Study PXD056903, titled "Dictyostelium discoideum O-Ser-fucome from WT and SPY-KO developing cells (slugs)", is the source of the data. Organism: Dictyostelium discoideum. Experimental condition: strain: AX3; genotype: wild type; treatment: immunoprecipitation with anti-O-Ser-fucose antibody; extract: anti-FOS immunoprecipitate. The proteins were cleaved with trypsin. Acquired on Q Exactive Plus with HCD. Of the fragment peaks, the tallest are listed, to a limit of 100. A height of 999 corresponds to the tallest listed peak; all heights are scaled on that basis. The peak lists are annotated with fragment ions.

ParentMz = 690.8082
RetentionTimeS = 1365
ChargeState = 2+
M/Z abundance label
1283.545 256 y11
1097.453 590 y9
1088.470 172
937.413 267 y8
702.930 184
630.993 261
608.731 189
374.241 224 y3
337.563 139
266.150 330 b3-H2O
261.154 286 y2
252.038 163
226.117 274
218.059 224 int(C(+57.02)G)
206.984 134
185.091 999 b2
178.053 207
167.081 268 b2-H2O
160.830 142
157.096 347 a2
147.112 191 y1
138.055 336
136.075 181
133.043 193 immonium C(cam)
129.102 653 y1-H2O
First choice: PSVC(+57.02)SC(+57.02)GC(+57.02)VLNK
ID confidence: 99%
Could also be: -
Monoisotopic mass: 1379.5996 Da; Mass error: +1.6 ppm; Cleavages seen: 7 of 11; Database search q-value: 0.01; Taxon: Dictyostelium discoideum; Observed mass: 1379.602 Da